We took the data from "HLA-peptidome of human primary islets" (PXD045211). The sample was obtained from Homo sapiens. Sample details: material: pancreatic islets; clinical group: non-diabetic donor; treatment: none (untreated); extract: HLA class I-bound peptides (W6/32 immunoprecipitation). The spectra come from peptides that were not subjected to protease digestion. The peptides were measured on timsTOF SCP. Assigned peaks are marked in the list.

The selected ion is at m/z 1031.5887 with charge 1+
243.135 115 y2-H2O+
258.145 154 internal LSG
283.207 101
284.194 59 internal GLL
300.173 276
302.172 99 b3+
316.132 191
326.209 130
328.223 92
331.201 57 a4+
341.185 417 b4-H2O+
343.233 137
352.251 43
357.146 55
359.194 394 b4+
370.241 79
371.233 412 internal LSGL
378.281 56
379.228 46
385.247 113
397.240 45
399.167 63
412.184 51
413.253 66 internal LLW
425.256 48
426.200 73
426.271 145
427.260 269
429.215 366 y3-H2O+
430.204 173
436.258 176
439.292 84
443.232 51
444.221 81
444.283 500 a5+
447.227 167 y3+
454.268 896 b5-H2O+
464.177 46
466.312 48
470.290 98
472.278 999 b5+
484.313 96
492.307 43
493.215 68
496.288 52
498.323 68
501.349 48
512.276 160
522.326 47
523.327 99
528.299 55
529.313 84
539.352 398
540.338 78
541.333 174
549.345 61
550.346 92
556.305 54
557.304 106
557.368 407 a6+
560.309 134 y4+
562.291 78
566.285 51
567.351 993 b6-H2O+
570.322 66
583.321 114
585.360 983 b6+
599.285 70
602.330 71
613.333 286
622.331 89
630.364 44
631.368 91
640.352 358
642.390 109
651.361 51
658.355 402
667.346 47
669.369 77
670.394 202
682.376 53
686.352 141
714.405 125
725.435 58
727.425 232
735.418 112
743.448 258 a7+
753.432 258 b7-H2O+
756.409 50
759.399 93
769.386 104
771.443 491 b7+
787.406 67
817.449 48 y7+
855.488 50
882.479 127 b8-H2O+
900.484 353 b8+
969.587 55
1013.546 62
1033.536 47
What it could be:
* TLSGLLWEL - firm
Calculated mass: 1030.5699 Da; Precursor error: +11.2 ppm; Backbone bonds with an ion: 7 of 8; Protein: Argininosuccinate lyase (ASL, P04424); Protein positions: 131-139; Protein's organism: Homo sapiens; Precursor neutral mass: 1030.581 Da